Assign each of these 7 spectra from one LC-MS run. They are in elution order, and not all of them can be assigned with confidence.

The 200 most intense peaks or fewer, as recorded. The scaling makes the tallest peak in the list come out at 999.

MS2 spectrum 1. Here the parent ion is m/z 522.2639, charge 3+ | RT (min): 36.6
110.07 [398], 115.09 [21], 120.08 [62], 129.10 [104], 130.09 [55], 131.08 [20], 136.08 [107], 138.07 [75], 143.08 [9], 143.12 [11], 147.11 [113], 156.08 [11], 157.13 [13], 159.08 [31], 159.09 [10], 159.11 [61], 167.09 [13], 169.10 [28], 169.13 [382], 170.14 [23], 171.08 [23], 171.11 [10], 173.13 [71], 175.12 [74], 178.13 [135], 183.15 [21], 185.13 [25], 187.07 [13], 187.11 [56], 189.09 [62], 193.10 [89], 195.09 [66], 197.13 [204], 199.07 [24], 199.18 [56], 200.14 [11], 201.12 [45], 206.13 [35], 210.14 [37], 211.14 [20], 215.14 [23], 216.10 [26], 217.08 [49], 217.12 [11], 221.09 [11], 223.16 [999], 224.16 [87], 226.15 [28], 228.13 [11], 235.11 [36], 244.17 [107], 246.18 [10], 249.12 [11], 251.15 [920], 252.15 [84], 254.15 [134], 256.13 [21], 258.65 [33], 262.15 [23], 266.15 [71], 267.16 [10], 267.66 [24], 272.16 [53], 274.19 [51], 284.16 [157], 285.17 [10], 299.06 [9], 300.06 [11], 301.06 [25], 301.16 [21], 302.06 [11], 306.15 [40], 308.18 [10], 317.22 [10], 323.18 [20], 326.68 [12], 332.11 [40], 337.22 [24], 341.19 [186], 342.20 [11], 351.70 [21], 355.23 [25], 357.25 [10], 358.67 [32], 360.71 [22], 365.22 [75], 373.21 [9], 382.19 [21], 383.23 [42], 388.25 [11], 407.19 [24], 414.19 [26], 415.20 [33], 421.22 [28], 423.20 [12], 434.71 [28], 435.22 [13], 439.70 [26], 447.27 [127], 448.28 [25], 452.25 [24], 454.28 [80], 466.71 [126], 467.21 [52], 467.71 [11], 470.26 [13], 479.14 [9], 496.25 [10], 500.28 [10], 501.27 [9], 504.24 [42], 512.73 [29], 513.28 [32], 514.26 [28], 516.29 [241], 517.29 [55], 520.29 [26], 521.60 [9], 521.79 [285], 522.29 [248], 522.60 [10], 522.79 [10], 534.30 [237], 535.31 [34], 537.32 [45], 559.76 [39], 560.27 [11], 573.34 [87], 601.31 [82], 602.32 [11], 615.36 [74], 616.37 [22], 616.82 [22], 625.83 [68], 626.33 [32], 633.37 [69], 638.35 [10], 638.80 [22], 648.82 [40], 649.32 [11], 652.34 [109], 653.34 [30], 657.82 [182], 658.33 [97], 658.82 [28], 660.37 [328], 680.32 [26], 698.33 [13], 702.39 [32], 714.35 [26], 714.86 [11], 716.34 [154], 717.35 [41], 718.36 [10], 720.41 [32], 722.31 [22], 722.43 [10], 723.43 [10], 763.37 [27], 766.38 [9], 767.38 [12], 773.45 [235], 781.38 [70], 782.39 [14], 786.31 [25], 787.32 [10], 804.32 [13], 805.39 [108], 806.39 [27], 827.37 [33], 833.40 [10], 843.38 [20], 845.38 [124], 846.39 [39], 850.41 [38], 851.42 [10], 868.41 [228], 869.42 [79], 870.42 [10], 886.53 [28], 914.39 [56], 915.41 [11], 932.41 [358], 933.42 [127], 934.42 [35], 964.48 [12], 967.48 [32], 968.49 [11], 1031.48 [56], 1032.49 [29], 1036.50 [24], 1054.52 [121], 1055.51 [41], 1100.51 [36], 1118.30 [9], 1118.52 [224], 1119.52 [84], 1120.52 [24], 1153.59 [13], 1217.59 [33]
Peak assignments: none
Candidates, best first: unidentified

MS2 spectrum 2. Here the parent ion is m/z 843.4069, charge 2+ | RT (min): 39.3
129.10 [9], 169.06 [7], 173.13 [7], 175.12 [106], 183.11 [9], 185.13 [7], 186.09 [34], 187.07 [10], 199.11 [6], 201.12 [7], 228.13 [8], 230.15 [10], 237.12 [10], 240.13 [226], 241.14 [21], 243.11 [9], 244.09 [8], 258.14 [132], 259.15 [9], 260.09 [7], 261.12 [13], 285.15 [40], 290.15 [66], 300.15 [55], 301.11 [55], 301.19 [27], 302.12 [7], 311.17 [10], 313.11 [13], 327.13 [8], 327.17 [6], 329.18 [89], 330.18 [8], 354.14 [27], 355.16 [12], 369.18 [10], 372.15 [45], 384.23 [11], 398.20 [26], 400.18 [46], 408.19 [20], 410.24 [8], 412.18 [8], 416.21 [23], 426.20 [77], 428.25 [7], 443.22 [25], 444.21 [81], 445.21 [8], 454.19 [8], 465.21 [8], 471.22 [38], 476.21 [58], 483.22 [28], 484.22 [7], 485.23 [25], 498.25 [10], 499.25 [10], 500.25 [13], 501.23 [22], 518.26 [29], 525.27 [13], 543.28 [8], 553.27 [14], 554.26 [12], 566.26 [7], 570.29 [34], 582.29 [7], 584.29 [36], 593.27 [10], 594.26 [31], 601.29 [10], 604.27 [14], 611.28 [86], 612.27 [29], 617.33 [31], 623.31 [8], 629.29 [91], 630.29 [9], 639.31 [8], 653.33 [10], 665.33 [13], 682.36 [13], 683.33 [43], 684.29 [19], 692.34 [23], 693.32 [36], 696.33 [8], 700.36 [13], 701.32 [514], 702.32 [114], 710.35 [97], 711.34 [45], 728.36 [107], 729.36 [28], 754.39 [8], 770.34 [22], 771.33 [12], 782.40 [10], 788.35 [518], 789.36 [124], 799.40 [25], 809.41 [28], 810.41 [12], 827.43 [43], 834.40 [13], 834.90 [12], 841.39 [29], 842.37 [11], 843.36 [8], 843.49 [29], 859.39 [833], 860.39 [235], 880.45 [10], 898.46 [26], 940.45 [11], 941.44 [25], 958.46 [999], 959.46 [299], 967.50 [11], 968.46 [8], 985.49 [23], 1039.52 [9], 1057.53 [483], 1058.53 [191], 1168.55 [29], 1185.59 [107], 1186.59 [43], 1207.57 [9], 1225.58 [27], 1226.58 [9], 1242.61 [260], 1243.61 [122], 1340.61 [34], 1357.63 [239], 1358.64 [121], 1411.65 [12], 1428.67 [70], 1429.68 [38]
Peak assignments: none
Candidates, best first: unidentified

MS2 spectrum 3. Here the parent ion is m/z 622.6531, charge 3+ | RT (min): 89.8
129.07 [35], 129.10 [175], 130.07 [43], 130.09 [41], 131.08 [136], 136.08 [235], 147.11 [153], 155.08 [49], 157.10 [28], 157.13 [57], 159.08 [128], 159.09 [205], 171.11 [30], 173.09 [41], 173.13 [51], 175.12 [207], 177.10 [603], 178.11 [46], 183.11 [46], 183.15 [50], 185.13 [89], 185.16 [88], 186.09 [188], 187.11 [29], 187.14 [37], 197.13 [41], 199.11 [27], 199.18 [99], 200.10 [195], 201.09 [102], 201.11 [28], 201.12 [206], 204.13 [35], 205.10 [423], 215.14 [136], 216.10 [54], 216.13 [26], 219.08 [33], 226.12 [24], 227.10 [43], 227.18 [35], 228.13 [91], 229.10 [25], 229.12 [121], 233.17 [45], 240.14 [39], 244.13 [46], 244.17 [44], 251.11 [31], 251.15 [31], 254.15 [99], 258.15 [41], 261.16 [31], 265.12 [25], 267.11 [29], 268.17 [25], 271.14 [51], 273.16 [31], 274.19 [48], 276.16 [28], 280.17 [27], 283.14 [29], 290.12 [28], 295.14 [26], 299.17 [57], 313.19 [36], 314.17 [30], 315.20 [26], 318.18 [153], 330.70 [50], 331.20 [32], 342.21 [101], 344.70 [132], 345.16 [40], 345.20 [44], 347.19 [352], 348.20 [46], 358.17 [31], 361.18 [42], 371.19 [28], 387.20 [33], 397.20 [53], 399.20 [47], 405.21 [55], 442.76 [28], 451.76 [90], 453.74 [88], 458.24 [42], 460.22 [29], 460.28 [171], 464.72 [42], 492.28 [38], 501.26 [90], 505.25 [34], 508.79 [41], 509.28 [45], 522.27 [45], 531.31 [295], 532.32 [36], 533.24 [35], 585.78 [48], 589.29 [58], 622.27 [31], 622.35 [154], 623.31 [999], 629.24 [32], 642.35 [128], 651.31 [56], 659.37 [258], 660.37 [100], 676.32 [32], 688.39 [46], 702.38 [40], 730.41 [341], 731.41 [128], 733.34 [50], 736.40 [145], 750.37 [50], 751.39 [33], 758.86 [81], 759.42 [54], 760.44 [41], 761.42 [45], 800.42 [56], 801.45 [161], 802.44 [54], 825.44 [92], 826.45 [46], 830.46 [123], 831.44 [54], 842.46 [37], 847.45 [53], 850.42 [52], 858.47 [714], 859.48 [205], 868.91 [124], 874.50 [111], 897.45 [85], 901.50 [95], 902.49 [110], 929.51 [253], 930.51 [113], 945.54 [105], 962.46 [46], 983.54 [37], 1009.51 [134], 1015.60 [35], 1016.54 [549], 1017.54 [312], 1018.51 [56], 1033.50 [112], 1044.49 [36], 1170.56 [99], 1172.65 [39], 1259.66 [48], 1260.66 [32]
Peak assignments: none
Candidates, best first: no reliable match

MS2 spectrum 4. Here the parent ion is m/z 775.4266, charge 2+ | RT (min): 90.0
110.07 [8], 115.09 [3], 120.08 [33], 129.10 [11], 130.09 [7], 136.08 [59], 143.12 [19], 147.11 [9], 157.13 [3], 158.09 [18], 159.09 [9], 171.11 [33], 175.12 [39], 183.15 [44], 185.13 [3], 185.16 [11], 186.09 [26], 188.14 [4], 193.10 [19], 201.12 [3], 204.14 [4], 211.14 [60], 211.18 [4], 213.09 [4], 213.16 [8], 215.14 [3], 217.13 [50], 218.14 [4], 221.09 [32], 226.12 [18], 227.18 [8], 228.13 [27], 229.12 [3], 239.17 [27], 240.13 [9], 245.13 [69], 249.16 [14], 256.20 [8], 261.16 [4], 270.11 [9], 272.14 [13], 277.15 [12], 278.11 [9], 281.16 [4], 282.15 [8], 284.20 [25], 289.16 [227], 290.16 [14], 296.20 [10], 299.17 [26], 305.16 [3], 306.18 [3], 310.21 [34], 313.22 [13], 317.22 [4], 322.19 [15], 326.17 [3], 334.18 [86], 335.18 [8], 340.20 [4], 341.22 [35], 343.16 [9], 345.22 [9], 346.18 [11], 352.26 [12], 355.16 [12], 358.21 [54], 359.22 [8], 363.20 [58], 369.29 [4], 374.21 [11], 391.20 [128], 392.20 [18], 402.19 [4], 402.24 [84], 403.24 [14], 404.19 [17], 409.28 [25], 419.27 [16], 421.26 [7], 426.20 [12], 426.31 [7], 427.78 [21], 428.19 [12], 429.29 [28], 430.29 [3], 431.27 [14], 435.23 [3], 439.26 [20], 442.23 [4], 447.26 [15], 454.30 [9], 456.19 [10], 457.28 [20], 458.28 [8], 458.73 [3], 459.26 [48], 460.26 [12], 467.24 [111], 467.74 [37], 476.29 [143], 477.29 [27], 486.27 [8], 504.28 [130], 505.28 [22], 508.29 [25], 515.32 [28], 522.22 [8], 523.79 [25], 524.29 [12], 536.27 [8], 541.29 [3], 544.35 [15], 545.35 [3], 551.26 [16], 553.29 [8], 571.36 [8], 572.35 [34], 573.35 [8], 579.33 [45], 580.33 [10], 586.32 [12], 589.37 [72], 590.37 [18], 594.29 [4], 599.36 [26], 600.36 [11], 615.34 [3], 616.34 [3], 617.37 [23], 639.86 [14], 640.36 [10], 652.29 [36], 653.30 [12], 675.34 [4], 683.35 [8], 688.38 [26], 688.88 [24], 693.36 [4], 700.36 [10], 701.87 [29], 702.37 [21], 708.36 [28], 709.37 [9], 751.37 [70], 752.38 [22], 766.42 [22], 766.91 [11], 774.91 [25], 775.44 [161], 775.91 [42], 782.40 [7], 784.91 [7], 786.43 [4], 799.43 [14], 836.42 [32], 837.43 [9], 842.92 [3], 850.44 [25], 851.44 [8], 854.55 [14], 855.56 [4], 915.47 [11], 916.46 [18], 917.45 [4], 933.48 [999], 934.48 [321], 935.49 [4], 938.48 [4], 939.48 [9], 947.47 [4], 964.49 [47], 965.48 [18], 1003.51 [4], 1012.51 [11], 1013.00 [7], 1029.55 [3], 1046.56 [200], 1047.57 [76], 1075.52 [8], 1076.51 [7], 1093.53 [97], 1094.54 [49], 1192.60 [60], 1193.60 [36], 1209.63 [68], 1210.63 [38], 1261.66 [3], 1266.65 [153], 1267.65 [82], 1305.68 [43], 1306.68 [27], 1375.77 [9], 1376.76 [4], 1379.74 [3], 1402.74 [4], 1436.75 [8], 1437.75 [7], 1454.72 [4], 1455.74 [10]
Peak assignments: 933.48 [y8+] | 934.48 [y8+ isotope] | 1046.56 [y9+] | 1266.65 [y11+] | 476.29 [a5+] | 504.28 [b5+] | 391.20 [GIGY internal] | 467.24 [y8++] | 334.18 [IGY internal] | 1267.65 [y11+ isotope] | 1047.57 [y9+ isotope] | 589.37 [a6+] | 1209.63 [y10+] | 1192.60 [y10-NH3+] | 211.14 [LP internal] | 136.08 [Y immonium] | 579.33 [y5+] | 183.15 [LP-CO internal] | 175.12 [y1+] | 1210.63 [y10+ isotope] | 467.74 [y8++ isotope] | 1193.60 [y10-NH3+ isotope] | 341.22 [b4+] | 171.11 [b2+] | 120.08 [F immonium] | 221.09 [GY internal] | 836.42 [y7+] | 708.36 [y6+] | 477.29 [a5+ isotope] | 228.13 [GIG internal] | 599.36 [b6-H2O+] | 284.20 [b3+] | 523.79 [y9++] | 508.29 [y4+] | 617.37 [b6+] | 505.28 [b5+ isotope] | 766.42 [p-H2O++] | 143.12 [a2+] | 193.10 [GY-CO internal] | 590.37 [a6+ isotope] | 158.09 [y1-NH3+] | 916.46 [y8-NH3+] | 392.20 [GIGY internal isotope] | 226.12 [PQ internal] | 322.19 [y2+] | 447.26 [IGYL internal] | 249.16 [YL-CO internal] | 313.22 [a4+] | 277.15 [YL internal] | 355.16 [PQE internal] | 524.29 [y9++ isotope] | 426.20 [PQEA internal] | 600.36 [b6-H2O+ isotope] | 766.91 [p-NH3++] | 374.21 [YLP internal] | 915.47 [y8-H2O+] | 580.33 [y5+ isotope] | 837.43 [y7+ isotope] | 486.27 [b5-H2O+] | 256.20 [a3+] | 1436.75 [y13+] | 335.18 [IGY internal isotope] | 1437.75 [y13+ isotope] | 421.26 [y3+] | 935.49 [y8+ 2nd isotope] | 1379.74 [y12+] | 305.16 [y2-NH3+] | 458.73 [y8-NH3++]
Candidates, best first:
1. LGIGYLPQEASVFR, probable, 90%
Calculated monoisotopic mass: 1548.8300 Da | Intensity explained: 61%

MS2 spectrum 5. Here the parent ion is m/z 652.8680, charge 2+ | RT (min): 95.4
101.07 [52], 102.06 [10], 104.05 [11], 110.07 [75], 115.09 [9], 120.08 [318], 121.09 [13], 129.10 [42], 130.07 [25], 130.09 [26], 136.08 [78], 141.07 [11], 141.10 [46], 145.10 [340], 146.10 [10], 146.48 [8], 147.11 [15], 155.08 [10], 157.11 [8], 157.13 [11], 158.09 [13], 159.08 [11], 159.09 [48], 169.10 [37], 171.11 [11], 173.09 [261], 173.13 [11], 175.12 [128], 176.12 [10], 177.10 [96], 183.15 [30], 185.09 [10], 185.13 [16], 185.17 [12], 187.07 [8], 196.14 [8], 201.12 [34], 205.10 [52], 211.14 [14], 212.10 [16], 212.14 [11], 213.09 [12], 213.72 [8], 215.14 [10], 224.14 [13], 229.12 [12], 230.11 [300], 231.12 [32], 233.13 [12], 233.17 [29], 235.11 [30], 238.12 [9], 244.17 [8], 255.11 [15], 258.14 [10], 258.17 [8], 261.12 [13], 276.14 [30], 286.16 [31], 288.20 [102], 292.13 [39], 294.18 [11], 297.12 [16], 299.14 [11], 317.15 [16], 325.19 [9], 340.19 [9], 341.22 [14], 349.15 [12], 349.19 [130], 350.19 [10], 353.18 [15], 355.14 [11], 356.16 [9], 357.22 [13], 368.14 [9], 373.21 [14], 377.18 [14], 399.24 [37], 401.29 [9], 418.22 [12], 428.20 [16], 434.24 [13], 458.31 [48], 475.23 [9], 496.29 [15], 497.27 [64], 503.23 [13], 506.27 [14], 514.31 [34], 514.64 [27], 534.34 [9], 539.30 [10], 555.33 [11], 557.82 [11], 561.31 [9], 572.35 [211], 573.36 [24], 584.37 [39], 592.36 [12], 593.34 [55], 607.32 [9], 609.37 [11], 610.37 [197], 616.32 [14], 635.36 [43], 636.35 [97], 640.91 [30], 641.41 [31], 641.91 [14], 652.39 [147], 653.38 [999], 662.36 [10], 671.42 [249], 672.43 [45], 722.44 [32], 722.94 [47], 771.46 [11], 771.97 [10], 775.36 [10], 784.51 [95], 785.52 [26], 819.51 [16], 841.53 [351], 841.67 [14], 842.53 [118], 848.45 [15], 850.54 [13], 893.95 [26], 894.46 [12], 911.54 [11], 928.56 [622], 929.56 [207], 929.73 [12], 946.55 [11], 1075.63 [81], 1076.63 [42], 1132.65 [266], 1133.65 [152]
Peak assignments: none
Candidates, best first: not identified

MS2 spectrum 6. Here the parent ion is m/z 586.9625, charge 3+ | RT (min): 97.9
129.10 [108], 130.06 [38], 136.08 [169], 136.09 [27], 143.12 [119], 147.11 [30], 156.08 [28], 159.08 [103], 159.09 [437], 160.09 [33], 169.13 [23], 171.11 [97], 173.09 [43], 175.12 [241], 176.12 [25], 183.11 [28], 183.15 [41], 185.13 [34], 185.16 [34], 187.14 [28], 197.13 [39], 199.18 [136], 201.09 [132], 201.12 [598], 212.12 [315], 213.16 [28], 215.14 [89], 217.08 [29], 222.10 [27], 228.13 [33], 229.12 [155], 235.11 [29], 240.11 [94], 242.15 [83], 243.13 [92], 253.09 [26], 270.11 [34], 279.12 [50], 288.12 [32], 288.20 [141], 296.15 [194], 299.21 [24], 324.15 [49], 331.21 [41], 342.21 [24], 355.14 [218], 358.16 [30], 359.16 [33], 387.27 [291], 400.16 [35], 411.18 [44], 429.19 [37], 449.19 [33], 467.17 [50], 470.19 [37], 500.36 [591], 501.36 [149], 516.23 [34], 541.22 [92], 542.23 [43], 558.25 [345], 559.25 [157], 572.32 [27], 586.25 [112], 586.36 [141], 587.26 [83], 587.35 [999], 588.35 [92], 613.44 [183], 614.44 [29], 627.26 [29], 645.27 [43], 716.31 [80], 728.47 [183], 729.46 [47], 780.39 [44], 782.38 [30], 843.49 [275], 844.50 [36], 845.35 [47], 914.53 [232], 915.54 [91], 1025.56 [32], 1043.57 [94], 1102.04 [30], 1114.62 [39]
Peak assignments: none
Candidates, best first: not identified

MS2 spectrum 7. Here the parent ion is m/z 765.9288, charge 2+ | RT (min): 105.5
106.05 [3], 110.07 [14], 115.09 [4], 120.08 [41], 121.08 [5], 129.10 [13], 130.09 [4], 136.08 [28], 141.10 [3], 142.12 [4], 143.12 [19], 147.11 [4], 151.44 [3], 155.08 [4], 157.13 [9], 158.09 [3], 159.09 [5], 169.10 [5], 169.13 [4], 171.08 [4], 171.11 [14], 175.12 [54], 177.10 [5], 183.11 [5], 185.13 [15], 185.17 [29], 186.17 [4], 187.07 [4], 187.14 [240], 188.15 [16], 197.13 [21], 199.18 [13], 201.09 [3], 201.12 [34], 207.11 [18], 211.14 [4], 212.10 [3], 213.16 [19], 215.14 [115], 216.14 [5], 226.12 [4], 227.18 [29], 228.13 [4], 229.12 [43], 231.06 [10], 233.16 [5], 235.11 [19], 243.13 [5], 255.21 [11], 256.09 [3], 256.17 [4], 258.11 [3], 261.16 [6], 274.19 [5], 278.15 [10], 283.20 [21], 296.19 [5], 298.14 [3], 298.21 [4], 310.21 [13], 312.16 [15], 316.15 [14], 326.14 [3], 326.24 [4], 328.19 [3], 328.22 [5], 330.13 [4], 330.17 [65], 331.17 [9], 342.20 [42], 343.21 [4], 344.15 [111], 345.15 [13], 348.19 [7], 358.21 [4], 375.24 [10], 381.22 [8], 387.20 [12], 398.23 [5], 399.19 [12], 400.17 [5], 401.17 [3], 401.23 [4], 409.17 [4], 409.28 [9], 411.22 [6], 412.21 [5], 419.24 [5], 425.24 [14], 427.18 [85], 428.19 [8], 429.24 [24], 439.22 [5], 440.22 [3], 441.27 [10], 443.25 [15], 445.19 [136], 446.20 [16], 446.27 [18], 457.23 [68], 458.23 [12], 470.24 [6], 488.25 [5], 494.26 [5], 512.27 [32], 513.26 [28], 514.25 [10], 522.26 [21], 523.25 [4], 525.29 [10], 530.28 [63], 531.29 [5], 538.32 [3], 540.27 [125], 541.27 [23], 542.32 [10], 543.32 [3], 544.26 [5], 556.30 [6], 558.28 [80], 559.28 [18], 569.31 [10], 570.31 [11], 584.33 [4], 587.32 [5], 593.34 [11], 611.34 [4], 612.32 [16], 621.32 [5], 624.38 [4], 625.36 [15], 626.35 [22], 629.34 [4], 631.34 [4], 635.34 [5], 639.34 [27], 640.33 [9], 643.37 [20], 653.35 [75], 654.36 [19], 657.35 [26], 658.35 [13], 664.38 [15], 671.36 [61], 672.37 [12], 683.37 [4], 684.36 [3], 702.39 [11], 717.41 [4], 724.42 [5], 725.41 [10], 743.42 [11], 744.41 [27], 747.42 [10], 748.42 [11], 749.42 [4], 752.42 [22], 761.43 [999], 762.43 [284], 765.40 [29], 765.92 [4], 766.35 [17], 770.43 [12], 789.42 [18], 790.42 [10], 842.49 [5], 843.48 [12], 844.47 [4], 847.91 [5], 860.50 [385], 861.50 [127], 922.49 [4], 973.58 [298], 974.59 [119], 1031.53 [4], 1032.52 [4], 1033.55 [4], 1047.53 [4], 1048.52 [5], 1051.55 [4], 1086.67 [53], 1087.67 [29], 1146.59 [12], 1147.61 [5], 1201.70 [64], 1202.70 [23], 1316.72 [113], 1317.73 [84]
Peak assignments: none
Candidates, best first: unidentified

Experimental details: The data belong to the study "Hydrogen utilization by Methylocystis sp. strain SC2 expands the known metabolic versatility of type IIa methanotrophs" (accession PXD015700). The sample comes from Methylocystis hydrogenophila. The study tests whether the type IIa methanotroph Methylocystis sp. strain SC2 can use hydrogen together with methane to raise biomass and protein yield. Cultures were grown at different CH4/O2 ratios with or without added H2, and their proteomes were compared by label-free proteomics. Experimental condition: strain: SC2; material: cells. Enzyme: trypsin. Spectrometer: Q Exactive.